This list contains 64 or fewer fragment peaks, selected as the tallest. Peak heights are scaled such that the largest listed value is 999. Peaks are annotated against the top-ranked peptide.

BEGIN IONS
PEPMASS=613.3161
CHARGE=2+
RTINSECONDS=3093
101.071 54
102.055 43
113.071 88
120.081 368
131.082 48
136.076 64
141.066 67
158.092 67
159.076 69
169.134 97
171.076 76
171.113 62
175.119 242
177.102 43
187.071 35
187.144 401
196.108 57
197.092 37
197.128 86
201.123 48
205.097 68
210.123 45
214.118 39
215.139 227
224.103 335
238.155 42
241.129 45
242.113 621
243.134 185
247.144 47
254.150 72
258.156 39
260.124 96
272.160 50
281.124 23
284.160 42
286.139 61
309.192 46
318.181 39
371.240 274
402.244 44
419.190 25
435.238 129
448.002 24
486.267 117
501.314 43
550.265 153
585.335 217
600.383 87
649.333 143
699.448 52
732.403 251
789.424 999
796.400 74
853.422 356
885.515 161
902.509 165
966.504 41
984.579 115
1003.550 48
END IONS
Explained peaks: 789.424 y7-CH4SO, 242.113 b3-H2O, 120.081 F immonium, 853.422 y7, 371.240 y3-CH4SO, 732.403 y6-CH4SO, 175.119 y1, 585.335 y5-CH4SO, 902.509 y8-CH4SO, 550.265 y4, 649.333 y5, 435.238 y3, 486.267 y4-CH4SO, 260.124 b3, 796.400 y6, 254.150 TLG-H2O internal, 159.076 b2, 141.066 b2-H2O, 158.092 y1-NH3, 272.160 TLG internal, 1003.550 y9-CH4SO, 131.082 a2, 966.504 y8, 318.181 LGF internal, 258.156 y2-CH4SO, 419.190 GFVD internal
Leading candidate: ASTLGFVDLM[Oxidation]R - 99%
Theoretical neutral mass: 1224.6173 Da
Bond coverage: 8 of 10
Residues whose order the peaks leave open: A1-S2, L9-M10
Likely also present: LEVGEVVVGAVR/2 at m/z 613.86, with 243.134 b2, 402.244 y4, 501.314 y5, 600.383 y6, 699.448 y7, 885.515 y9, 984.579 y10

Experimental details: The sample under study is from Synechococcus elongatus PCC 7942 = FACHB-805. The enzyme used for digestion was trypsin. The instrument in this experiment was Q Exactive.